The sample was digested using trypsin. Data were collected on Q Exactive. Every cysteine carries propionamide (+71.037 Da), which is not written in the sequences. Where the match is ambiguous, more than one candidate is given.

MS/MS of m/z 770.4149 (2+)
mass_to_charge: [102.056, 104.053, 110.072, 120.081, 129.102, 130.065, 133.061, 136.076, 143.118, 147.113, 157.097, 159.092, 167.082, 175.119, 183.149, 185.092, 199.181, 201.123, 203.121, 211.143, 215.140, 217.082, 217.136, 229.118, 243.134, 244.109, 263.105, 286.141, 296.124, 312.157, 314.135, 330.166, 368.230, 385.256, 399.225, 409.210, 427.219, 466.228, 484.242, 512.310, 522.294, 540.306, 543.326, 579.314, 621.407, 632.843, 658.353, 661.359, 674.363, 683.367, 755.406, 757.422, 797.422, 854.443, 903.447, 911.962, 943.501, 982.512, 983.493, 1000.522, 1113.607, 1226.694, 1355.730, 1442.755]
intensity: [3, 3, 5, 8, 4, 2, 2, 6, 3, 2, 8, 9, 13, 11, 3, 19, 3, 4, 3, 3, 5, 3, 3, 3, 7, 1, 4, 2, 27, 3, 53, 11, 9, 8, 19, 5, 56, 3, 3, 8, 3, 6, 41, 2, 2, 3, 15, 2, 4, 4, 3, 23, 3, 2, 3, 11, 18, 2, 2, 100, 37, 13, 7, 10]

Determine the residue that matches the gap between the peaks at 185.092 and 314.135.
That is a gap of 129.043, so it matches glutamate (E) (residue mass 129.043).

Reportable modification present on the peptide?
No modification to report.

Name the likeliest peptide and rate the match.
PSELIGWVDGTPLR
Estimated probability: 99%

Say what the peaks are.
102.056 imm E; 157.097 a2; 159.092 imm W; 167.082 b2-H2O; 175.119 y1; 183.149 internal PL-CO; 185.092 b2; 211.143 internal PL; 215.140 internal EL-CO; 217.082 internal SE; 243.134 internal EL; 244.109 internal GW; 286.141 a3; 296.124 b3-H2O; 312.157 internal SEL-H2O; 314.135 b3; 330.166 internal SEL; 368.230 y3-NH3; 385.256 y3; 399.225 a4; 409.210 b4-H2O; 427.219 b4; 512.310 a5; 522.294 b5-H2O; 540.306 b5; 543.326 y5; 579.314 b6-H2O; 658.353 y6; 757.422 y7; 943.501 y8; 982.512 y9-H2O; 983.493 y9-NH3; 1000.522 y9; 1113.607 y10; 1226.694 y11; 1355.730 y12; 1442.755 y13